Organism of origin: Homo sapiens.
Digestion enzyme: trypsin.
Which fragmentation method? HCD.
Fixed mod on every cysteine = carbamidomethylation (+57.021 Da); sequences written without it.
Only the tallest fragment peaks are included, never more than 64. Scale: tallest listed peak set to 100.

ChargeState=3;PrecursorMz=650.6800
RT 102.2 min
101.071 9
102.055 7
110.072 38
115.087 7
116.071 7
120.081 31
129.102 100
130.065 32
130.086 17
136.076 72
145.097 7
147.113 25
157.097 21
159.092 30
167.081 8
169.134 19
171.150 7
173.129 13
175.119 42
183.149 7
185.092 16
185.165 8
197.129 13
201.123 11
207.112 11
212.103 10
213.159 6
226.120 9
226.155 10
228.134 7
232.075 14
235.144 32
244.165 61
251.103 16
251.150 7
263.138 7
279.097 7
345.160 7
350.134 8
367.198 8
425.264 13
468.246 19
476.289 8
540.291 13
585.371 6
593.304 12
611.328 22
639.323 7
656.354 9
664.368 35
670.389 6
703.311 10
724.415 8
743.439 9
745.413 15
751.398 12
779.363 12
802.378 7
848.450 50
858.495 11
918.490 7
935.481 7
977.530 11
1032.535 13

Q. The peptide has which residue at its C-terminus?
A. Lysine (K).

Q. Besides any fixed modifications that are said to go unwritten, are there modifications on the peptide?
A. No.

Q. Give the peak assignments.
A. 129.102: y1-H2O; 130.086: y1-NH3; 136.076: imm Y; 147.113: y1; 159.092: imm W; 235.144: a2; 263.138: b2; 367.198: y3; 468.246: y4; 664.368: y6; 751.398: y7; 848.450: y8; 918.490: b7; 935.481: y9; 1032.535: y10

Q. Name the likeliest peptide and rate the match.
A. YVKLNWNPSPSPVTGYK
Reliability: probable

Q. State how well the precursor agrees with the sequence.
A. Theoretical m/z = 650.6755, thus error = +6.9 ppm.

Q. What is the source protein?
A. Collagen alpha-1(XII) chain (COL12A1, Q99715), residues 349 to 365.

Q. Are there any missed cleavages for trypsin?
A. 1, namely after K3.

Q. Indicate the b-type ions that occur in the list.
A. b2 and b7.